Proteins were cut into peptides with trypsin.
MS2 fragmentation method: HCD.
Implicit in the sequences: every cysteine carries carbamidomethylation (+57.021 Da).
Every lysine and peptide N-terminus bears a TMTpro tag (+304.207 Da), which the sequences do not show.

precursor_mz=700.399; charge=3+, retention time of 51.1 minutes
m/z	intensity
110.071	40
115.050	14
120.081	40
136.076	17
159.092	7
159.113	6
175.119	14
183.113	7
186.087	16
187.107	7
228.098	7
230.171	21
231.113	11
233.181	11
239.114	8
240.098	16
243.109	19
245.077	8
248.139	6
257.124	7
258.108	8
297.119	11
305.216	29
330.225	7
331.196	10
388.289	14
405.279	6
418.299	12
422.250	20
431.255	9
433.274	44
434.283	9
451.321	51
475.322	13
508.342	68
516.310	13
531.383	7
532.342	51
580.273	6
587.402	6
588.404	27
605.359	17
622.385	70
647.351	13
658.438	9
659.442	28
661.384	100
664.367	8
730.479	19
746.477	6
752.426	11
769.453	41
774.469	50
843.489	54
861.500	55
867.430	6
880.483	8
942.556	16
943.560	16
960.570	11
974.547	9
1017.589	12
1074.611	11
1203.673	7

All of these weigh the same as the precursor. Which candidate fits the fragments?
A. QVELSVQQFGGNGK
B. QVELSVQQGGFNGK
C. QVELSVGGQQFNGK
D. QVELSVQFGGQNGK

QVELSVGGQQFNGK, listed as C.

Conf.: 99%
Ions assigned:
115.050: int GG
120.081: imm F
159.113: int SV-CO
186.087: int GQ
187.107: int SV
243.109: int GGQ
257.124: int QQ
305.216: cleaved tag
405.279: a1
433.274: b1
451.321: y1
508.342: y2
532.342: b2
605.359: y3-NH3
622.385: y3
661.384: b3
746.477: a4
752.426: y4-NH3
769.453: y4
774.469: b4
843.489: b5-H2O
861.500: b5
880.483: y5-NH3
942.556: b6-H2O
943.560: b6-H2O M+1
960.570: b6
1017.589: b7
1074.611: b8